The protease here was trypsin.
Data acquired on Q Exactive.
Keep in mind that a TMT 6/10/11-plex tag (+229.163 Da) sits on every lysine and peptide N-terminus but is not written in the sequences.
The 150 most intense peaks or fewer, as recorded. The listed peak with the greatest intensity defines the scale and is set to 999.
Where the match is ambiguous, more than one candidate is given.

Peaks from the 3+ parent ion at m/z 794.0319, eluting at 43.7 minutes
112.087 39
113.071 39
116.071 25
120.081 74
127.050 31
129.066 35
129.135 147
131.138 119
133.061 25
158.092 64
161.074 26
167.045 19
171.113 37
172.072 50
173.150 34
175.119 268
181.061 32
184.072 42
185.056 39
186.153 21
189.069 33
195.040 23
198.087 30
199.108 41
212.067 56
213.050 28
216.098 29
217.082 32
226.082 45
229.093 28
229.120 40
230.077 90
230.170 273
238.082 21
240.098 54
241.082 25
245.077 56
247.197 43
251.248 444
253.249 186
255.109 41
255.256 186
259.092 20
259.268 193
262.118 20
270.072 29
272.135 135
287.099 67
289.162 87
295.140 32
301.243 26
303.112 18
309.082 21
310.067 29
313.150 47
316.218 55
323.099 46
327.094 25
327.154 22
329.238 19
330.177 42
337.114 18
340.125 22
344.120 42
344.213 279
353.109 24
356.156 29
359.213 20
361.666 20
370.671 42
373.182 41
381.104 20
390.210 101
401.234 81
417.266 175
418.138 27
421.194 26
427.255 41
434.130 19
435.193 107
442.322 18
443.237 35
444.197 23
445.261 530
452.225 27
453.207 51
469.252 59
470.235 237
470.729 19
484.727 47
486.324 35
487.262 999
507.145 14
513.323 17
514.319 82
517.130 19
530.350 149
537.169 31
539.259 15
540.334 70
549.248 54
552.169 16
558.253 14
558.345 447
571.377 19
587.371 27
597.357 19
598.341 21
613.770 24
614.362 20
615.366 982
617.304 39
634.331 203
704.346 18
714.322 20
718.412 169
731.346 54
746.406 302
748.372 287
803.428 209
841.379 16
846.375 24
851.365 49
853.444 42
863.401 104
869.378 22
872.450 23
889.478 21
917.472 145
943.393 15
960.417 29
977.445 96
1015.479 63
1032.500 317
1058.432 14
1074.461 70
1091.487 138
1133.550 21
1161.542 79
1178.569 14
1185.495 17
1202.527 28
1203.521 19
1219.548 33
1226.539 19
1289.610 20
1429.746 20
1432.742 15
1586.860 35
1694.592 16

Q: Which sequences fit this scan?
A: NTLGMGNDEQNNDNFPTNR, 99%

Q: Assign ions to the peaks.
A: y4 = 487.262; b4 = 615.366; b2 = 445.261; b3 = 558.345; b8 = 1032.500; b5 = 746.406; y6 = 748.372; b1 = 344.213; cleaved tag = 230.170; y1 = 175.119; y4-NH3 = 470.235; b6 = 803.428; y5 = 634.331; a2 = 417.266; a5 = 718.412; a3 = 530.350; reporter = 129.135; b7 = 917.472; y9 = 1091.487; y2-NH3 = 272.135; reporter = 131.138; y7 = 863.401; y3 = 390.210; y8 = 977.445; int. ND = 230.077; y2 = 289.162; b9 = 1161.542; F immonium = 120.081; y9-NH3 = 1074.461; b3-H2O = 540.334; int. GND = 287.099; y1-NH3 = 158.092; b8-NH3 = 1015.479; y4-H2O = 469.252; int. DE = 245.077; a1 = 316.218; y6-NH3 = 731.346; int. GN = 172.072; int. PTN = 313.150; int. NND = 344.120; y3-NH3 = 373.182; int. PT = 199.108; b2-H2O = 427.255; y5-NH3 = 617.304; R-NH3 immonium = 112.087; int. LG = 171.113; int. GM = 189.069; y10 = 1219.548; int. DE-CO = 217.082; int. PTN-H2O = 295.140; int. TN-H2O = 198.087; int. TN = 216.098; y8-NH3 = 960.417; int. NN = 229.093; y10-NH3 = 1202.527; int. MGND = 418.138; a4 = 587.371; int. GM-CO = 161.074; y7-NH3 = 846.375; b4-NH3 = 598.341; a9 = 1133.550; a7 = 889.478; b10 = 1289.610; int. NF = 262.118; y10-NH3 isotope = 1203.521; b4-H2O = 597.357; int. MGN = 303.112

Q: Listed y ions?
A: y1, y2, y3, y4, y5, y6, y7, y8, y9 and y10.

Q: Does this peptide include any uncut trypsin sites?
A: None were missed.